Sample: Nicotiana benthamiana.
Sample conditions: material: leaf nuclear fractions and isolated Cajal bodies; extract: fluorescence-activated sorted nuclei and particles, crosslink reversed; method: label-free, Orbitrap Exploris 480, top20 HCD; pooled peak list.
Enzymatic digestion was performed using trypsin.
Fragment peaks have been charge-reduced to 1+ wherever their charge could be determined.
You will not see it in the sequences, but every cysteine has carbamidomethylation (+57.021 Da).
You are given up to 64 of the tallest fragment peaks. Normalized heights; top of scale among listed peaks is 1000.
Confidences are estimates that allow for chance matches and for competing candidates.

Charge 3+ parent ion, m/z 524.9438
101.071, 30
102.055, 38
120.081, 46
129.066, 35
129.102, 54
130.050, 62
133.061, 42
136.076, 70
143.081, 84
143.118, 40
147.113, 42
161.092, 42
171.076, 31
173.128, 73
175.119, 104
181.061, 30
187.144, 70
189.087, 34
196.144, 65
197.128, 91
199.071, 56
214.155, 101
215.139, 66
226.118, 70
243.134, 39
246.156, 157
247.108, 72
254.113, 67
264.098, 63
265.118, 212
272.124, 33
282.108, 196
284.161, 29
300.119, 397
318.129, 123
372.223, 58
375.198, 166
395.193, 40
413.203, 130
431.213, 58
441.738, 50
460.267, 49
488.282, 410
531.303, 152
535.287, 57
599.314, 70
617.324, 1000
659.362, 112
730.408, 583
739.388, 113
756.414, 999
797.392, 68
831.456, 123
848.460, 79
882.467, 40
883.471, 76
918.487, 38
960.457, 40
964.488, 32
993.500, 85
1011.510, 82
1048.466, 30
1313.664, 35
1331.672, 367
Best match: QIPDRPLW[Dioxidation]YPGAK, very weak
Neutral mass: 1571.810 Da
Labelled peaks:
- 101.071: a1
- 129.102: y1-18
- 136.076: immonium Y
- 147.113: y1
- 214.155: a2
- 372.223: y4
- 535.287: y5
- 1313.664: y11-18
- 1331.672: y11